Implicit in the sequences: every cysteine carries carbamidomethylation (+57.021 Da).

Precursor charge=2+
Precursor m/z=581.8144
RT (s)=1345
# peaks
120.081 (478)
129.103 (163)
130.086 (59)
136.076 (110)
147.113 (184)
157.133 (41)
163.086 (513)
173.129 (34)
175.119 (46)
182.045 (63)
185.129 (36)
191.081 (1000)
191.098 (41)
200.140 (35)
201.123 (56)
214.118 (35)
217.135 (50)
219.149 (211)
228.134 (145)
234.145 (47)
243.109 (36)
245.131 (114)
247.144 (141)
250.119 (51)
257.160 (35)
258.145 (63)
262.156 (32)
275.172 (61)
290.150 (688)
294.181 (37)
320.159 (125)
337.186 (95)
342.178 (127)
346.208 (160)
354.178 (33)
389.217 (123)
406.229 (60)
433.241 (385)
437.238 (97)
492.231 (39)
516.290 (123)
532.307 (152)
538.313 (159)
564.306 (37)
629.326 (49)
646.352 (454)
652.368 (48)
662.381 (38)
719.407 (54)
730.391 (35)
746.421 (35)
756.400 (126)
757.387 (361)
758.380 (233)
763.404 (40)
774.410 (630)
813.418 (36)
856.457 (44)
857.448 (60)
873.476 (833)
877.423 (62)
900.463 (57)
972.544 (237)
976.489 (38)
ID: [Carbamyl]-FVVQNVSAQK
Chance of being right: 99%
Next best: none close
Mods: carbamylation on the N-terminus
Molecular formula: C51H83N15O16
Calculated monoisotopic mass: 1161.6142 Da
Explained intensity: 75%
Cleavages seen: 9 of 9
Precursor neutral mass: 1161.614 Da
Assignments: 147.113 [y1], 275.172 [y2], 346.208 [y3], 433.241 [y4], 532.307 [y5], 646.352 [y6], 774.410 [y7], 873.476 [y8], 437.238 [y8^2], 972.544 [y9], 191.081 [b1], 290.150 [b2], 389.217 [b3], 730.391 [b6], 129.103 [y1-H2O], 130.086 [y1-NH3], 257.160 [y2-H2O], 258.145 [y2-NH3], 629.326 [y6-NH3], 756.400 [y7-H2O], 757.387 [y7-NH3], 856.457 [y8-NH3], 163.086 [a1], 262.156 [a2], 200.140 [int VQ-CO], 214.118 [int NV], 228.134 [int VQ], 243.109 [int QN], 342.178 [int VQN], 120.081 [F immonium]

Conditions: Sampled organism(s): Homo sapiens. Sample conditions: run type: fraction series; strain: HEK293; material: cells; fraction: 12. Cleaved with trypsin. These are HCD spectra.